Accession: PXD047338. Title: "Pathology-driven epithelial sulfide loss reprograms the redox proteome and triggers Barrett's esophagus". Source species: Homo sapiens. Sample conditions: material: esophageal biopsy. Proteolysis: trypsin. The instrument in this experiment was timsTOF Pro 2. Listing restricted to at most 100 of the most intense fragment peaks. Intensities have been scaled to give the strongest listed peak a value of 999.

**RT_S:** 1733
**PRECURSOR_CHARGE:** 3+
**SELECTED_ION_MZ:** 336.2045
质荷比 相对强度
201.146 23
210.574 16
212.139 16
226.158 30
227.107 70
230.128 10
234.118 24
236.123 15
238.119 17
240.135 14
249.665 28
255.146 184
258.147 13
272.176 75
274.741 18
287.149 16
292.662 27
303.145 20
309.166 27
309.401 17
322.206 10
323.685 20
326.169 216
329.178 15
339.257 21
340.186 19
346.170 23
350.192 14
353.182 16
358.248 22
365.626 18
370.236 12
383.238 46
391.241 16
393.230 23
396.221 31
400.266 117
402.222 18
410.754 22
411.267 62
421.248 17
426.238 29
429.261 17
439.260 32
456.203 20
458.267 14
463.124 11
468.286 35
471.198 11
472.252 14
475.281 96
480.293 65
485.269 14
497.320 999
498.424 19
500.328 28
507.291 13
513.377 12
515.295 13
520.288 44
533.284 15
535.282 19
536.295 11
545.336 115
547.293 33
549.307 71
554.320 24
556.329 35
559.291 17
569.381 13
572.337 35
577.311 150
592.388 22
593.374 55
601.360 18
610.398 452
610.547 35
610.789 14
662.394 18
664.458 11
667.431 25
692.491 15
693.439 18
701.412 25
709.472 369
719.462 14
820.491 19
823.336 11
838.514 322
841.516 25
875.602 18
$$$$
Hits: {"APEVLPKPR": "high"}
Elemental formula: C46H79N13O12; Calculated monoisotopic mass: 1005.5971 Da; Precursor error: -5.4 ppm; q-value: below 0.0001; Protein: Cytochrome c oxidase subunit 6C (COX6C, P09669); Measured neutral mass: 1005.592 Da
Identified fragments:
| m/z | ion |
|---|---|
| 255.146 | y2-NH3 |
| 326.169 | internal-PEV |
| 383.238 | y3-NH3 |
| 400.266 | y3 |
| 410.754 | y7-H2O 2+ |
| 468.286 | y8 2+ |
| 480.293 | y4-NH3 |
| 497.320 | y4 |
| 593.374 | y5-NH3 |
| 610.398 | y5 |
| 709.472 | y6 |
| 838.514 | y7 |